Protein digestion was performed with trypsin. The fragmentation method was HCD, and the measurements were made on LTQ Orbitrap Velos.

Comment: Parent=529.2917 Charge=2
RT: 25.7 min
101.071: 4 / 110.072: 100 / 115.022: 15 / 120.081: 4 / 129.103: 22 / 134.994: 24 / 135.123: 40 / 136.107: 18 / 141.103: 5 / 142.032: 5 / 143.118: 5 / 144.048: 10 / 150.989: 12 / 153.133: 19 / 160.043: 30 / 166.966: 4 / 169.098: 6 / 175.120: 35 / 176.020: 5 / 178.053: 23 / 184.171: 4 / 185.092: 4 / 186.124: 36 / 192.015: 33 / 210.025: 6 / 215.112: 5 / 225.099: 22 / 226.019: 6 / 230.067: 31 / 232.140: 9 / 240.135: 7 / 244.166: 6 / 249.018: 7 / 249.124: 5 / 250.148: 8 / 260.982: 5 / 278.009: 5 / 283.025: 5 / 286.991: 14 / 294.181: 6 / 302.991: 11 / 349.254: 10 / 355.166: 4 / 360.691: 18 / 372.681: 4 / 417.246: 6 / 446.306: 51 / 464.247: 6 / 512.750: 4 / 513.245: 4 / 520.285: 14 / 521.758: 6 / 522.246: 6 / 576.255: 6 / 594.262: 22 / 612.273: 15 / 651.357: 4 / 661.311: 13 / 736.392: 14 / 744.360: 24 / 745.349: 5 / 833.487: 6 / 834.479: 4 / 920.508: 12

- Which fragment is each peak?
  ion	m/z
y1	153.133
y3	349.254
y4	446.306
y9	833.487
y9 2+	417.246
y10	920.508
b2	225.099
b7	612.273
b8 2+	355.166
y1-H2O	135.123
y1-NH3	136.107
b7-H2O	594.262
precursor-H2O 2+	520.285
internal PPV	294.181
H immonium	110.072

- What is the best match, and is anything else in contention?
  HSGTGATPPVK[Label:13C(6)]
Match probability: 98%
Alternatives: nothing close

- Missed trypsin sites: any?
  None.

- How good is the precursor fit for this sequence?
  The theoretical value, m/z 529.2902, yields a relative error of +2.7 ppm.